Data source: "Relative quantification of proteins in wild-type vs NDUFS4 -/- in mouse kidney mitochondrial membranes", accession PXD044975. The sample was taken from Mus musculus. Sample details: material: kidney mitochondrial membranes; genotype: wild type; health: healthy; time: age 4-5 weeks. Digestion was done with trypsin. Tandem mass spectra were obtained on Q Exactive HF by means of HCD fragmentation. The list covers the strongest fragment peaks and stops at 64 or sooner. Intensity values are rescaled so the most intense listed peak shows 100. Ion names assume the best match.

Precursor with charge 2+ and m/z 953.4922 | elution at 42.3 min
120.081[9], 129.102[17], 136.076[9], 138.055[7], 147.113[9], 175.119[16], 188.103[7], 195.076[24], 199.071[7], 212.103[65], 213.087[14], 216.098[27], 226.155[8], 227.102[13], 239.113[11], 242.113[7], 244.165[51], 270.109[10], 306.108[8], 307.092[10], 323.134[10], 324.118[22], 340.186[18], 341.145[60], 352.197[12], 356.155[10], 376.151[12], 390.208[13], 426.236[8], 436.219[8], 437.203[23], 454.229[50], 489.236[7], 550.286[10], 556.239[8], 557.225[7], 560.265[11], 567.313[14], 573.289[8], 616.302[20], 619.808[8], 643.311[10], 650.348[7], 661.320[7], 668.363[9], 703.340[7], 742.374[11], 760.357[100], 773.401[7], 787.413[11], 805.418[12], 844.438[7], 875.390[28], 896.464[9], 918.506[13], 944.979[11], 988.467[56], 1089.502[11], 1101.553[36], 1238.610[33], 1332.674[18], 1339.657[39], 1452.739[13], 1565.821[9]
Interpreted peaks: y1 175.119, int NT-CO 188.103, b2-NH3 195.076, b2 212.103, int NT 216.098, int PE 227.102, int TH 239.113, int GSP 242.113, b3-H2O 323.134, b3-NH3 324.118, int PEL 340.186, b3 341.145, int ITH 352.197, y3 390.208, a4 426.236, b4-H2O 436.219, b4-NH3 437.203, b4 454.229, b5-NH3 550.286, b5 567.313, y5 616.302, y11(2+) 619.808, b6-H2O 650.348, b6 668.363, y6 703.340, y7 760.357, b7-H2O 787.413, b7 805.418, y8 875.390, y16(2+) 896.464, b8 918.506, parent-NH3(2+) 944.979, y9 988.467, y10 1101.553, y11 1238.610, y12 1339.657, y13 1452.739, y14 1565.821
Hits:
  NPELITHILDGSPENTR: very likely
Modifications: none; Elemental formula: C81H132N24O29; Precursor mass error: +5.6 ppm; Intensity explained: 74%; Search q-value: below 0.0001; Observed mass: 1904.970 Da; Specificity: one end was not made by the enzyme; Stretches of unproven order: P13-E14, N15-T16